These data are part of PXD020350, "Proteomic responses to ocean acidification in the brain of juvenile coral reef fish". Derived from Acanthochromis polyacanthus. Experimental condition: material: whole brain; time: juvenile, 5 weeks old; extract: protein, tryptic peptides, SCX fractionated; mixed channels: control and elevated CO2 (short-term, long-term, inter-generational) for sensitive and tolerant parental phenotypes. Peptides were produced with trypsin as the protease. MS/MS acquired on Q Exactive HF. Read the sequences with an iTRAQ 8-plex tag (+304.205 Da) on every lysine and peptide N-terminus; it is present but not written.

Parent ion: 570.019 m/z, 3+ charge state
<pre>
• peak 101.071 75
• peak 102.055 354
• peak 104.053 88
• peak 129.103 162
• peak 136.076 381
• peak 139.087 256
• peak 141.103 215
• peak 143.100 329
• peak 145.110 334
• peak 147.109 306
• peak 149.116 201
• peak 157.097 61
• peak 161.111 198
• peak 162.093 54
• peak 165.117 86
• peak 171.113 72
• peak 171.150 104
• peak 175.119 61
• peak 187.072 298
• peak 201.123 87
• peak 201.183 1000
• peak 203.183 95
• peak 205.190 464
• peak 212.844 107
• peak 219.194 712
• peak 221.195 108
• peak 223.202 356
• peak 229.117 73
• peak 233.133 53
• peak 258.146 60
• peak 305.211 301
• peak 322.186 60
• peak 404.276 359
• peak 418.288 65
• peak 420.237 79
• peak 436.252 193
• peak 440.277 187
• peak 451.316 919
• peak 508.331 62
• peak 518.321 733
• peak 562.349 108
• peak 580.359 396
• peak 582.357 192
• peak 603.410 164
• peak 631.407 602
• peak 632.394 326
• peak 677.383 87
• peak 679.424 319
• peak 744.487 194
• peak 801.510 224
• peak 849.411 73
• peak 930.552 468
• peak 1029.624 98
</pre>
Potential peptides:
1. VNILGEVVEK: 0.99
Chemical formula: C63[13C]14H134N18[15N]2O22
Monoisotopic mass: 1707.0392 Da
Bonds covered: 9 of 9
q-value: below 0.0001
Observed mass: 1707.035 Da
Order not shown by the fragments: none
Explained peaks: 451.316 (y1) | 580.359 (y2) | 679.424 (y3) | 404.276 (b1) | 518.321 (b2) | 631.407 (b3) | 744.487 (b4) | 801.510 (b5) | 930.552 (b6) | 1029.624 (b7) | 562.349 (y2-18) | 603.410 (a3) | 102.055 (E immonium) | 305.211 (tag ion)